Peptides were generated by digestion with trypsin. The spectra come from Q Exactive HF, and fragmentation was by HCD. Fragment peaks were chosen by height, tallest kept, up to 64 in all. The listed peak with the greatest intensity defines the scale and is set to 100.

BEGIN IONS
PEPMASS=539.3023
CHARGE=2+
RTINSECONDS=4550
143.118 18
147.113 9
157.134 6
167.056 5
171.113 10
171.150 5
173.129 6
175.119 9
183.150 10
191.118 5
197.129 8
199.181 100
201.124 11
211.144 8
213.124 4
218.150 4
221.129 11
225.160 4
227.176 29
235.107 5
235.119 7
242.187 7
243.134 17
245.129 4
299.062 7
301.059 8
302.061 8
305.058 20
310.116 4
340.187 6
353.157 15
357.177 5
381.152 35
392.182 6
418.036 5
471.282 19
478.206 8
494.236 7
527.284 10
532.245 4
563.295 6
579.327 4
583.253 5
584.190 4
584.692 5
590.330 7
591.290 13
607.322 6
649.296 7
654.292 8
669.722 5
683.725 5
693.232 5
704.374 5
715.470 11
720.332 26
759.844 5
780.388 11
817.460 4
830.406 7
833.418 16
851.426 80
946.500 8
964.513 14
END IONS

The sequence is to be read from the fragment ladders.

The 2+ precursor ion, m/z 539.3023, has neutral mass 1076.590 Da.

y-ion ladder, read starting at the C-terminus, from H2O plus a proton (19.018):
y? 471.282: +452.264 = an unassigned stretch
y? 780.388: +309.106 = an unassigned stretch
y? 851.426: +71.038 = A
y? 964.513: +113.087 = L/I
Subtract the last y ion from the whole peptide (MH+): 113.08 = L/I

Stepping through the b ions from the N-terminus, beginning from a proton (1.007):
b2 227.176: +226.169 = a mass that would fit L/I + L/I
b? 607.322: +380.146 = an unassigned stretch
b? 704.374: +97.052 = P
b? 817.460: +113.086 = L/I
b? 946.500: +129.040 = E
MH+ - H2O - last b ion: 113.09 = L/I

Combined: LLA[gap 309.106]PLEL. These steps give only the mass of each gap. Any L could be I.

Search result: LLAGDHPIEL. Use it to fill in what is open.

GDH weighs 309.107, for the gap of 309.106.
The peptide's calculated mass is 1076.587 Da.

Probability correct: 99%
Interpreted peaks:
- 183.15: internal PI-28
- 199.18: a2
- 211.14: internal PI
- 227.18: b2
- 235.12: internal HP
- 243.13: y2-18
- 310.12: internal GDH
- 340.19: internal PIE
- 357.18: internal LAGD
- 381.15: internal AGDH
- 471.28: y4
- 579.33: a6
- 590.33: y5-18
- 607.32: b6
- 704.37: b7
- 780.39: y7
- 817.46: b8
- 833.42: y8-18
- 851.43: y8
- 946.50: b9
- 964.51: y9